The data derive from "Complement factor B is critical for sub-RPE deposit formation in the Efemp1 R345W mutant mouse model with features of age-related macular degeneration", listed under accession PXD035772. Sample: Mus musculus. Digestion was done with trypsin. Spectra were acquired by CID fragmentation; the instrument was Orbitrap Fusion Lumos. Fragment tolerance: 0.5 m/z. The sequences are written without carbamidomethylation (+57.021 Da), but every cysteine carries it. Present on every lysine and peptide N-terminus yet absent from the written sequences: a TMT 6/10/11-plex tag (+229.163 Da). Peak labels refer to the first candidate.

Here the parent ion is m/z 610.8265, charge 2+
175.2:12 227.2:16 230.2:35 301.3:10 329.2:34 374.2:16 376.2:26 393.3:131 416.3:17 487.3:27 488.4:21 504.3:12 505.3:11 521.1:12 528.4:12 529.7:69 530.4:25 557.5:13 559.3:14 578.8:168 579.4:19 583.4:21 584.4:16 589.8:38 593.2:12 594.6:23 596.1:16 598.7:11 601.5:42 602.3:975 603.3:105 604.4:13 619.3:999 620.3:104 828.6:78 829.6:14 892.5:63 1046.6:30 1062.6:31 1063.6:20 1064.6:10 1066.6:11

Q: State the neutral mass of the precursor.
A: First m/z − 1.00728, then × 2: 1219.638 Da.

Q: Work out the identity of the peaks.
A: 619.3 is y5, 393.3 is y3, 620.3 is y5 13C, 828.6 is b6, 892.5 is y8, 329.2 is b1, 1046.6 is b8, 487.3 is b3, 376.2 is y3-17, 829.6 is b6 13C, 175.2 is y1

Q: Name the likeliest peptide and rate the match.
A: VSADPEFAR
Match probability: 0.99

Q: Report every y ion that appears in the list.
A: y1, y3, y5 and y8.